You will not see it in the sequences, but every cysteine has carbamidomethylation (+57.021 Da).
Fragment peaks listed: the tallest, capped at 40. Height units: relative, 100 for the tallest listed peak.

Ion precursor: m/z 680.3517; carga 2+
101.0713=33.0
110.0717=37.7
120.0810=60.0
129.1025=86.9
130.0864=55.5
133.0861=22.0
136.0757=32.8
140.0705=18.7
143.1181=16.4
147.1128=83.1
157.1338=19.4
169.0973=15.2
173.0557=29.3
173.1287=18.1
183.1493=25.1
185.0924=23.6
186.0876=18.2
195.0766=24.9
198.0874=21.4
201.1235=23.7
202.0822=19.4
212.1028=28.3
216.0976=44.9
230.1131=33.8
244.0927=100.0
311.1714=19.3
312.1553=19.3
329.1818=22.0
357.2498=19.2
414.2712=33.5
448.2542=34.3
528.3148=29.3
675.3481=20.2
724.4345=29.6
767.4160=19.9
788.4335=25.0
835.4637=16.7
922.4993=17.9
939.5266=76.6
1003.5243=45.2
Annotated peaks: 147.1128 y1; 357.2498 y3; 414.2712 y4; 528.3148 y5; 675.3481 y6; 788.4335 y7; 1003.5243 y9; 173.0557 b2; 244.0927 b3; 129.1025 y1-18; 130.0864 y1-17; 724.4345 y7-64; 939.5266 y9-64; 216.0976 a3; 311.1714 internal-LSQ-18; 329.1818 internal-LSQ; 101.0713 imm(Q)
Best match: GDALSQLM[Oxidation]NGPIK
P(correct): 99%
Formula: C57H98N16O20S | Monoisotopic mass: 1358.6864 Da | Error: +1.8 ppm | Intensity explained: 57% | Backbone bonds with an ion: 9 of 12 | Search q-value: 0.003 | Protein: Retinoid-inducible serine carboxypeptidase (Scpep1, Q920A5) | Organism: Mus musculus | Cleavage: one end was not made by the enzyme | Order taken from the database: G1-D2, S5-Q6, P11-I12

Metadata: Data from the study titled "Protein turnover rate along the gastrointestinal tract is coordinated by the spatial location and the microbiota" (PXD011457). Taxonomy: Mus musculus. Experimental condition: fraction: SAX fraction pH 11. Peptides were generated by digestion with trypsin. Peptide fragmentation: HCD.